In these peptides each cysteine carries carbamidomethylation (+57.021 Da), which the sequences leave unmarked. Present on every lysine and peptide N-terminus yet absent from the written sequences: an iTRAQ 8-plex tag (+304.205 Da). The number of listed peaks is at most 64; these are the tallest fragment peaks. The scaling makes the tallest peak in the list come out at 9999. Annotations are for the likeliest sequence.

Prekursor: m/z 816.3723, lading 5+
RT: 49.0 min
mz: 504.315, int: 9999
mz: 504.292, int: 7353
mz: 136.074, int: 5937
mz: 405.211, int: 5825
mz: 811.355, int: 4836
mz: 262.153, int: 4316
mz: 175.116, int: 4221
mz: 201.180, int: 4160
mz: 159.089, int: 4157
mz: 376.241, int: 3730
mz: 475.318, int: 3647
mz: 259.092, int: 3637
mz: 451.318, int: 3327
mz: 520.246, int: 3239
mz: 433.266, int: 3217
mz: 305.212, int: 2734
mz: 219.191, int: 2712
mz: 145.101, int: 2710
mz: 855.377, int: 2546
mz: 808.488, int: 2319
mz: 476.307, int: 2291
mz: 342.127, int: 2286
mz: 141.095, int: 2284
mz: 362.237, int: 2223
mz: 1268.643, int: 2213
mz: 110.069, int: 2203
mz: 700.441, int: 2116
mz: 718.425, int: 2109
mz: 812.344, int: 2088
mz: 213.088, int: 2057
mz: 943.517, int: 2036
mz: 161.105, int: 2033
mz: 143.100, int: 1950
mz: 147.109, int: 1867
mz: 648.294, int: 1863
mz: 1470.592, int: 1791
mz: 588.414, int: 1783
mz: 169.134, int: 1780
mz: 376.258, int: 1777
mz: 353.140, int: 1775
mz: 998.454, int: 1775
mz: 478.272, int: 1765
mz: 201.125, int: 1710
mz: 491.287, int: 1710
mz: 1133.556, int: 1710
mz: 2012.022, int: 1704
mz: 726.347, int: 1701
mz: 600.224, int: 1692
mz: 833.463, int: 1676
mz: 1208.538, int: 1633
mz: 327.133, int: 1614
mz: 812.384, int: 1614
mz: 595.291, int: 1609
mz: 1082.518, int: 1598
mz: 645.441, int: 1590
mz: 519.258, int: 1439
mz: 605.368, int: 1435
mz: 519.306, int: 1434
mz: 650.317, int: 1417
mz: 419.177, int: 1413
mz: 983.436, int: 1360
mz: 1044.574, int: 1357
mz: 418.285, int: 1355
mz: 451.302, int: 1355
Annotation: y(1) = 175.116, y(3) = 405.211, y(4) = 519.258, y(5) = 648.294, y(6) = 811.355, y(12) = 1470.592, b(1) = 376.258, b(2) = 433.266, b(3) = 504.315, b(5) = 700.441, b(7) = 943.517, b(8) = 1044.574, b(17) = 2012.022, a(3) = 476.307, H immonium = 110.069, Y immonium = 136.074, cleaved tag = 305.212
Peptide candidates:
#1 AGAPVDQTIAALSDHMEPGDTIIDGGN[Deamidated]EWYENTER [45%]
#2 AGAPVDQTIAALSDHMEPGDTIIDGGNEWYEN[Deamidated]TER [25%]
#3 AGAPVDQTIAALSDHMEPGDTIIDGGNEWYENTER selected as M+1 [10%]

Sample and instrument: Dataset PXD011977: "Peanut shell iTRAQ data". Sample source (organism): Arachis hypogaea. Recorded for this sample: run type: fraction series; material: shell; extract: high-pH reversed-phase peptide fraction; itraq channels: mixed treatment conditions. The digesting enzyme was trypsin. Analysis was carried out on TripleTOF 5600.